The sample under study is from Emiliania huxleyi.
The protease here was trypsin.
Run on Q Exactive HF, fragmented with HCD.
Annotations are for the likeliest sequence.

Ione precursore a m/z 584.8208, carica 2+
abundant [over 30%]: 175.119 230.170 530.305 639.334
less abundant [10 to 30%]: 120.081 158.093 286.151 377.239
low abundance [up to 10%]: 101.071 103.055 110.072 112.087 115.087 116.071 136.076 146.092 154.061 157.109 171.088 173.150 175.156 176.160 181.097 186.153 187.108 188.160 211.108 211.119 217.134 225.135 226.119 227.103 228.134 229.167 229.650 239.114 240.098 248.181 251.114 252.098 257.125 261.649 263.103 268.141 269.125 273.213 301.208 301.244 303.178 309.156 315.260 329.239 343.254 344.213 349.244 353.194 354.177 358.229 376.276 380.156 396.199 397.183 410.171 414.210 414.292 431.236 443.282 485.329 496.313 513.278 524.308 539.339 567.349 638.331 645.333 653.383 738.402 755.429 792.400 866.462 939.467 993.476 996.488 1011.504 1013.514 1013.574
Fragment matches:
101.071,Imm-Q
112.087,Imm-R-NH3
120.081,Imm-F
157.109,y1-H2O
158.093,y1-NH3
175.119,y1
228.134,internal-VQ
230.170,whole tag
257.125,internal-QQ
263.103,internal-FD
286.151,y2-NH3
303.178,y2
349.244,a1
377.239,b1
414.210,y3-NH3
431.236,y3
496.313,a2
513.278,y4-NH3
524.308,b2
530.305,y4
639.334,b3
645.333,y5
738.402,b4
792.400,y6
866.462,b5
Top hit: [TMT6plex]-FFDVQQR (0.99)
Mass error: +2.7 ppm; Bond coverage: 6 of 6